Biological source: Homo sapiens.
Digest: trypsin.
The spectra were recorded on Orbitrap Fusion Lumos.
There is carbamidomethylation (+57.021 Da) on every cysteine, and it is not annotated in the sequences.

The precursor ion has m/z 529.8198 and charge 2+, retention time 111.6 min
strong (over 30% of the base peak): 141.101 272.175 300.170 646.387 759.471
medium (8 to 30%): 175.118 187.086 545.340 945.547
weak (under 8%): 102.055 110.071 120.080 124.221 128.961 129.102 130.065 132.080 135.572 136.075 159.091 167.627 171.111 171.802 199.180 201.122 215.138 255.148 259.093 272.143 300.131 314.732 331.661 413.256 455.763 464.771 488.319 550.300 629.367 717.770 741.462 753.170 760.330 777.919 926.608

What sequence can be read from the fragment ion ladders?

The neutral mass calculated from the precursor m/z 529.8198 and charge 2+ is 1057.625 Da.

y series, C-terminal end first, starting from the mass of water plus a proton (19.018):
y1 175.118: +156.100 = R
y(n) 488.319: +313.201 = a stretch of undetermined residues
y(n) 545.340: +57.021 = G
y(n) 646.387: +101.047 = T
y(n) 759.471: +113.084 = L/I
y(n) 945.547: +186.076 = W
Spacing between the final y ion and MH+: 113.09 = L/I

b series, read from the N-terminus, starting from a proton (1.007):
b2 300.170: +299.163 = a gap, perhaps L/I + W
b3 413.256: +113.086 = L/I

Combined: LWLTG{313.201}R. These steps give only the mass of each gap. L = Leu or Ile.

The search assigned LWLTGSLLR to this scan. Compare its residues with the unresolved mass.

313.201 Da is SLL, whose residues add up to 313.200.
Peptide mass: 1057.628 Da (calculated).

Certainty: firm, 99%
Peak annotations:
y1	175.118
y4	488.319
y5	545.340
y6	646.387
y7	759.471
y8	945.547
b2	300.170
b3	413.256
y6-NH3	629.367
y7-H2O	741.462
y8-NH3++	464.771
a2	272.175
int SL	201.122
int LT	215.138
imm(W)	159.091